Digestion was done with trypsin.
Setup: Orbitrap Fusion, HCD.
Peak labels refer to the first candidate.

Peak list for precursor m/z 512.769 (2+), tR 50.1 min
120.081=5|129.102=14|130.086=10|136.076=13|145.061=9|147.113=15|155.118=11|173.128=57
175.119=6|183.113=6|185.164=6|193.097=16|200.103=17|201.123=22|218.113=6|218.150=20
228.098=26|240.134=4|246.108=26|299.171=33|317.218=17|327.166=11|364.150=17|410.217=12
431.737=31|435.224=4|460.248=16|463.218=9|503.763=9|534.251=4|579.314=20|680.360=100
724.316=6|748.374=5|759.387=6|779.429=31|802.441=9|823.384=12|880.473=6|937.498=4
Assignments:
y1	147.113
y2	218.150
y3	317.218
y5	579.314
y6	680.360
y7	779.429
y8	880.473
y9	937.498
b2	145.061
b3	246.108
y1-H2O	129.102
y1-NH3	130.086
y2-NH3	201.123
y8-H2O++	431.737
y9-H2O++	460.248
b3-H2O	228.098
b4-H2O	327.166
a3	218.113
precursor-H2O++	503.763
internal-TFD	364.150
internal-VTFD	463.218
imm. F	120.081
Peptide: SGTVTFDVAK
Probability correct: 0.99
Not ruled out: none
Modified residues: none
Molecular formula: C45H73N11O16
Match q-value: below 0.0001
Residues the ladder does not order: F6-D7